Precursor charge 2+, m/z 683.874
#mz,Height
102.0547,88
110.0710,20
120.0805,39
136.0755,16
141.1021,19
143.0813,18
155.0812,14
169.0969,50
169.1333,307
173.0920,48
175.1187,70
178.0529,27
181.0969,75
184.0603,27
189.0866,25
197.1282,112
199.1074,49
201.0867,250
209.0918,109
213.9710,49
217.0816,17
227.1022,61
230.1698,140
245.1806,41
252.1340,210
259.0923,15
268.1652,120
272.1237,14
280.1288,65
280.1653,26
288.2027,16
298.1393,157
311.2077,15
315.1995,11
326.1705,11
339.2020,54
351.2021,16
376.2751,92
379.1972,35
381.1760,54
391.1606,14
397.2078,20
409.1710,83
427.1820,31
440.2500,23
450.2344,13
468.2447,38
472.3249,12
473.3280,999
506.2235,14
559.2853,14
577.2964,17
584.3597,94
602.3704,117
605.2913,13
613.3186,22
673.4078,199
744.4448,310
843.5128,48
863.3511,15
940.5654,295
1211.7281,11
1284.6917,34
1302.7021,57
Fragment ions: [(376.2751, "y1 +K[TMT6plex]"), (473.3280, "y2 +P"), (602.3704, "y3 +E"), (673.4078, "y4 +A"), (744.4448, "y5 +A"), (843.5128, "y6 +V"), (940.5654, "y7 +P"), (227.1022, "b2 +EP"), (298.1393, "b3 +A"), (427.1820, "b4 +E"), (584.3597, "y3-H2O"), (209.0918, "b2-H2O"), (280.1288, "b3-H2O"), (409.1710, "b4-H2O"), (506.2235, "b5-H2O"), (605.2913, "b6-H2O"), (102.0547, "a1"), (199.1074, "a2"), (141.1021, "int(PA-CO)"), (143.0813, "int(AA)"), (169.0969, "int(PA)"), (169.1333, "int(PV-CO)"), (173.0920, "int(AE-CO)"), (197.1282, "int(PV)"), (201.0867, "int(AE)"), (268.1652, "int(PVA)"), (272.1237, "int(AAE)"), (326.1705, "int(EPV)"), (339.2020, "int(PVAA)"), (397.2078, "int(AEPV)"), (468.2447, "int(PVAAE)"), (230.1698, "cleaved tag")]
Candidates, best first:
#1 EPAEPVAAEPK[TMT6plex] [99%]
Molecular formula: C58[13C]4H100N13[15N]O20
Share of listed intensity explained: 79%
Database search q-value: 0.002
Source protein: PDZ and LIM domain protein 4 (PDLIM4, P50479)

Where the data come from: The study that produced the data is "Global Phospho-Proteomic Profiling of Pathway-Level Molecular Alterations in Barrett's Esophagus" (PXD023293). Taxon: Homo sapiens. Biopsies lysed in 8 M urea, homogenized, reduced/alkylated, trypsin digested, TMT-11plex labelled and pooled; offline reverse-phase fractionation (discovery cohort); TiO2 phosphopeptide enrichment; Easy nLC 1200 nanoflow LC on Q Exactive HF-X, HCD; MaxQuant search. The sample: material: esophageal biopsy; multiplexed: Barrett's esophagus, paired adjacent normal and non-Barrett's control biopsies. The proteins had been digested by trypsin. Analysis was carried out on Q Exactive HF-X. These are deconvoluted peaks, so an ion of higher charge, the precursor included, can appear at its 1+ m/z.